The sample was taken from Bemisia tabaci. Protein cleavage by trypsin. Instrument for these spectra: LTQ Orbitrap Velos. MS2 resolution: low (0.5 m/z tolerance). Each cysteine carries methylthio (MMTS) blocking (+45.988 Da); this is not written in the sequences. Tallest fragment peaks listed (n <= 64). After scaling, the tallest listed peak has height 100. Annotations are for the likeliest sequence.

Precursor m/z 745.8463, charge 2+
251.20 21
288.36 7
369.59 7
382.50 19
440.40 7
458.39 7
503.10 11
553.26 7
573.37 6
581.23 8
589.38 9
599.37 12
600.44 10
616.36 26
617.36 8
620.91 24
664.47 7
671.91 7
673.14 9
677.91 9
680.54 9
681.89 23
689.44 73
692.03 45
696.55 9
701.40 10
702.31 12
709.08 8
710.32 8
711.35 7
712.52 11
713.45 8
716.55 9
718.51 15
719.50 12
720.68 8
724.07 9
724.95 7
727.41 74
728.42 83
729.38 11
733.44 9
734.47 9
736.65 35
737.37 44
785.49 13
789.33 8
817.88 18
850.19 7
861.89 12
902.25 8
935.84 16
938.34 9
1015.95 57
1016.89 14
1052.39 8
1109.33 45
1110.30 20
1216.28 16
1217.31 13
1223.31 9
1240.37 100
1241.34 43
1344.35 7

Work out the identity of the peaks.
251.20 (b2), 553.26 (b5), 589.38 (y5), 620.91 (y11++), 689.44 (y12++), 702.31 (b6), 736.65 (parent-H2O++), 789.33 (y7), 902.25 (b8), 938.34 (y8), 1015.95 (b9), 1016.89 (b9 isotope), 1052.39 (y9), 1109.33 (y10), 1110.30 (y10 isotope), 1216.28 (b11), 1217.31 (b11 isotope), 1223.31 (y11-NH3), 1240.37 (y11), 1241.34 (y11 isotope), 1344.35 (b12)

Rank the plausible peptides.
- IHMGNCAENTVKK (0.99)

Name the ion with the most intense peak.
Peak m/z 1240.37 -> y11: the last 11 residues (MGNCAENTVKK), charge 1+.

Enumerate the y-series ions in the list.
y5, y7, y8, y9, y10, y11 and y12.

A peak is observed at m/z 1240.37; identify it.
What appears at m/z 1240.37 is y11, namely the last 11 residues (MGNCAENTVKK), charge 1+.